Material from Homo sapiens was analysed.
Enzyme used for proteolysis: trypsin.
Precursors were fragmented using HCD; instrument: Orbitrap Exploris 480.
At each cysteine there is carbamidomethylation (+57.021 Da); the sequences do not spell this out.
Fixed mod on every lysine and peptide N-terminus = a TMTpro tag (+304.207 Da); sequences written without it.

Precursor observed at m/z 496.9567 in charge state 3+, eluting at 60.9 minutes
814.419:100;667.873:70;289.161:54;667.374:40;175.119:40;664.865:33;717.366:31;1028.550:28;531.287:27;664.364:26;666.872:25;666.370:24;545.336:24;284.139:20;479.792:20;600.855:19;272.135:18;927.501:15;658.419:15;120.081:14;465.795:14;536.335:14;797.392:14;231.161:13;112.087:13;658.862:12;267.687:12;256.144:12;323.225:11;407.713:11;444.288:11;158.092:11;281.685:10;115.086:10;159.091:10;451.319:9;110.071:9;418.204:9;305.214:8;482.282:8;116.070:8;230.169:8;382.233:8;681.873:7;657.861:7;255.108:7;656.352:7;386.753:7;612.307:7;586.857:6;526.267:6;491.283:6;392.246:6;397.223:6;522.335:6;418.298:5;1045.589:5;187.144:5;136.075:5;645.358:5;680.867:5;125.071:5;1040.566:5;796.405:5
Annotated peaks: 175.119 y1 +R; 289.161 y2 +N; 418.204 y3 +E; 531.287 y4 +L; 717.366 y5 +W; 814.419 y6 +P; 407.713 y6 2+; 927.501 y7 +I; 1028.550 y8 +T; 231.161 b1 2+ +R; 281.685 b2 2+ +T; 386.753 b4 2+ +IP; 479.792 b5 2+ +W; 536.335 b6 2+ +L; 600.855 b7 2+ +E; 158.092 y1-NH3; 272.135 y2-NH3; 796.405 y6-H2O; 797.392 y6-NH3; 545.336 b2-NH3; 658.419 b3-NH3; 491.283 prec-NH3 3+; 256.144 internal PW-CO; 284.139 internal PW; 397.223 internal IPW; 526.267 internal PWLE; 112.087 Imm-R-NH3; 159.091 Imm-W; 305.214 intact tag
Matches:
* RTIPWLENR, probability 99%
Calculated mass: 1487.8533 Da
Bonds covered: 8 of 8
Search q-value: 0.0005
Precursor neutral mass: 1487.848 Da